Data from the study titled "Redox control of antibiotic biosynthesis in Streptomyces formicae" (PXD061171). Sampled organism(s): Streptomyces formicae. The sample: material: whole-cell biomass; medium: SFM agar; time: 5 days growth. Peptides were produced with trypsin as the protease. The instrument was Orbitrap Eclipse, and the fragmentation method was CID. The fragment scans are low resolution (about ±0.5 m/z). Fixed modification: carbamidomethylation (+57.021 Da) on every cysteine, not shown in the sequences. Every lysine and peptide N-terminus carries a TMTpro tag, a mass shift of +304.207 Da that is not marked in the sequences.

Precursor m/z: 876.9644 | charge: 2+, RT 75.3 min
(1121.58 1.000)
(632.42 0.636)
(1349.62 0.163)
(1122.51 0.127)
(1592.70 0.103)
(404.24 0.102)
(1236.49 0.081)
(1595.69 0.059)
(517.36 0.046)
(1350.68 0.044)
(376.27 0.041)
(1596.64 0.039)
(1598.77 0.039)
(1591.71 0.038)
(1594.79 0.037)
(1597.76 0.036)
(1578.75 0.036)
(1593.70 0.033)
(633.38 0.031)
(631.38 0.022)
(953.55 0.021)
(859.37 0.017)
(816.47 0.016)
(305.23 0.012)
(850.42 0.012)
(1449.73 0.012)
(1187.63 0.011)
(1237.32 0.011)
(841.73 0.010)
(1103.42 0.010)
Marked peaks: y8 (953.55); y10 +PA (1121.58); y11 +D (1236.49); y12 +I (1349.62); b1 +V (404.24); b2 +I (517.36); b3 +D (632.42); b9 (1187.63); b10 +Y (1350.68); b11 +V (1449.73); b12 +E (1578.75); y10-H2O (1103.42); a1 (376.27); b3 M+1 (633.38); y10 M+1 (1122.51); y11 M+1 (1237.32)
Leading candidate: VIDPAGGSWYVER (prob. 0.85); or VIDPWGGSAYVER (prob. 0.10)
The evidence is split between these peptides.
Formula: C74[13C]7H122N18[15N]2O23
Calculated mass: 1751.9167 Da
Mass error: -1.4 ppm
Share of listed intensity explained: 83%
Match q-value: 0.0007
From protein: Methylmalonyl-CoA mutase (KY5_0405, A0A291Q1M1)
Taxon: Streptomyces formicae
Residues the ladder does not order: P4-A5, G6-W9